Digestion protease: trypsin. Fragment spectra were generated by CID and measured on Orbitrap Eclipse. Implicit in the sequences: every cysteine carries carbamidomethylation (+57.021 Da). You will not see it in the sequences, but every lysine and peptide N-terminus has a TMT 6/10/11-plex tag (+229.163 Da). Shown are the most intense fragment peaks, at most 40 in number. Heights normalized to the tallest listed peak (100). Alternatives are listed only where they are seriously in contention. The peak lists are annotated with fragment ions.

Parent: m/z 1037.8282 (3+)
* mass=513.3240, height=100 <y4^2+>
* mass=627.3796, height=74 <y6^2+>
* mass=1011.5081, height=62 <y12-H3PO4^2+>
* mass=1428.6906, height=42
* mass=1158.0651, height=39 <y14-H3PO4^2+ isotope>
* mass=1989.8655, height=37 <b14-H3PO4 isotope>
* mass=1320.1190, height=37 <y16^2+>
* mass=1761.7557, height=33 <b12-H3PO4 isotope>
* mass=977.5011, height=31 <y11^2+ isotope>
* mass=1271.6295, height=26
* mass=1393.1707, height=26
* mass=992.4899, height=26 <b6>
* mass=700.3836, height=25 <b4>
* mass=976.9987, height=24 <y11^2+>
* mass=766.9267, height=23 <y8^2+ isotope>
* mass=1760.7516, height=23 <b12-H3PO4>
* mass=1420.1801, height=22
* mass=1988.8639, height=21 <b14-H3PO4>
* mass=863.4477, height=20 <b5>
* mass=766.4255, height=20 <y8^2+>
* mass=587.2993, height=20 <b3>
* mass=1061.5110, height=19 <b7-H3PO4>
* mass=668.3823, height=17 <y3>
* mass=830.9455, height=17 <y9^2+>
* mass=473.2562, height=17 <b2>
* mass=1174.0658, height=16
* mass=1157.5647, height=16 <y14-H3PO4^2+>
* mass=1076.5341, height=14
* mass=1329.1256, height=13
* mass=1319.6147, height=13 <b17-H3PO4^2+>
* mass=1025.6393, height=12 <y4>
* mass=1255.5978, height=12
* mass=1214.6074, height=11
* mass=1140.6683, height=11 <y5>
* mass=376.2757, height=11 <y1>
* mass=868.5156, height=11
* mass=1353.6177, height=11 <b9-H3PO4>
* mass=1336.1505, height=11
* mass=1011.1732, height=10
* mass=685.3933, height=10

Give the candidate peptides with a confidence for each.
NENIYES[Phospho]YEEYDIDKYEK
Confidence: 0.99

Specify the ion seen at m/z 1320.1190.
That peak, m/z 1320.1190, is y16^2+: the last 16 residues (NIYESYEEYDIDKYEK), charge 2+.

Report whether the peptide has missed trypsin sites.
1: after K15.

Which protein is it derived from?
Uncharacterized protein (PF3D7_0308300, O77324), residues 64 to 81.